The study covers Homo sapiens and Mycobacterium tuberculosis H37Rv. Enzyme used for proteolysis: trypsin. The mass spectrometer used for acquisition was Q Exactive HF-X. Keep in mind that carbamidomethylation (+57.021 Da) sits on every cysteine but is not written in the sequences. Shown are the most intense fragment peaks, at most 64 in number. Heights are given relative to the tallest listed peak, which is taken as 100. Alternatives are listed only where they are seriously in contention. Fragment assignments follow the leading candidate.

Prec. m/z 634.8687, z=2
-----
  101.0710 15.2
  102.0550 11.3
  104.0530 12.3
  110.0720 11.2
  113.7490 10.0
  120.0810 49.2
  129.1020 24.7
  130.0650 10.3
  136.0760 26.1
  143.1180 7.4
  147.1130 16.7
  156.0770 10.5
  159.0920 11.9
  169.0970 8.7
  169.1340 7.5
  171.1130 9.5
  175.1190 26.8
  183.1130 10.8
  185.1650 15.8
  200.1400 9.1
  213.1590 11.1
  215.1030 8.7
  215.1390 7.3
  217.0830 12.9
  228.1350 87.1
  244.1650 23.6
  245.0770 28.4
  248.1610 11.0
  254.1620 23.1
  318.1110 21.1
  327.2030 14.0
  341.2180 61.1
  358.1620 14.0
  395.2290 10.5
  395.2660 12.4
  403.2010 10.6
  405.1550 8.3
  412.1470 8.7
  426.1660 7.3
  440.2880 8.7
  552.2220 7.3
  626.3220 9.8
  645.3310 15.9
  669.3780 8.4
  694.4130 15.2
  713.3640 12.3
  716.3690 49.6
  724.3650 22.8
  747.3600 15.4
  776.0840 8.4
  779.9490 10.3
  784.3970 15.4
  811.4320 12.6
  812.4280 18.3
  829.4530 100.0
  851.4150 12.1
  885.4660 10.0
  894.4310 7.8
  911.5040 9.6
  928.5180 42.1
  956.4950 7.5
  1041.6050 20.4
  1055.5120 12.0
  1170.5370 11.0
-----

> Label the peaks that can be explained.
y1 +R: 175.12
y5: 645.33
y6 +A: 716.37
y7 +L: 829.45
y8 +V: 928.52
y9 +L: 1041.61
b2 +LN: 228.14
b3 +L: 341.22
b4 +V: 440.29
y7-NH3: 812.43
a2: 200.14
internal LV-CO: 185.17
internal LV: 213.16
internal NLV: 327.20
imm(E): 102.06

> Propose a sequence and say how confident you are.
LNLVLANLNER
ID confidence: 99%